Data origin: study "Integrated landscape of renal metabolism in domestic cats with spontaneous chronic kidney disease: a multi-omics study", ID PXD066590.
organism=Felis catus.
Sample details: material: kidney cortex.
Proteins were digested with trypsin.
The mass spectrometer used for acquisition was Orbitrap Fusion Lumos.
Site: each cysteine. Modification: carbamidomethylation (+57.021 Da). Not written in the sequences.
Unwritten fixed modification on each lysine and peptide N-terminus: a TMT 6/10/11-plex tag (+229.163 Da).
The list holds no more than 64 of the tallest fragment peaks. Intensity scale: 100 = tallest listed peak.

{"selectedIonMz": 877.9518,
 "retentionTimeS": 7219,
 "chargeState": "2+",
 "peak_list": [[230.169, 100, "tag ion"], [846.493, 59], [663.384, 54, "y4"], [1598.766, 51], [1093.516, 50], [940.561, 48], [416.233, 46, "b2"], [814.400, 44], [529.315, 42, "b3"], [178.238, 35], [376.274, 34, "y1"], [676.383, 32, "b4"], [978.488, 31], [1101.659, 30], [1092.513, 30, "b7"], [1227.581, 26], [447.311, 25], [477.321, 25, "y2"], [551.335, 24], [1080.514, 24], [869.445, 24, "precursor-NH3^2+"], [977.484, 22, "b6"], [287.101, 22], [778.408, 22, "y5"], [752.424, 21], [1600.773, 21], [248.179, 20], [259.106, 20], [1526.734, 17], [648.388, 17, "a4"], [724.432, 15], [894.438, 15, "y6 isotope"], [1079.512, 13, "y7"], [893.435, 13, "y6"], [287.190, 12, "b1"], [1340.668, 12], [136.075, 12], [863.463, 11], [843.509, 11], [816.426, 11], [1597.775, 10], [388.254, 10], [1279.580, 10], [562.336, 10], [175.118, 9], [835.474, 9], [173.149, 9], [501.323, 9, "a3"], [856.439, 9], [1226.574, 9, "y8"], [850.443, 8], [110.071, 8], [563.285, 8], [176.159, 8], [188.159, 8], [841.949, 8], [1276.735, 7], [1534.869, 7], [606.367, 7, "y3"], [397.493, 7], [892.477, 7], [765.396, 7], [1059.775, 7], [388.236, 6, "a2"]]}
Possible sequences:
- GELFWDDGETK [99%]
Precursor error: -2.2 ppm | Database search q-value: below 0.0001 | Protein match: P-type domain-containing protein (MGAM, A0ABI7Z024) | Taxon: Felis catus | Measured neutral mass: 1753.889 Da | Residues whose order the peaks leave open: none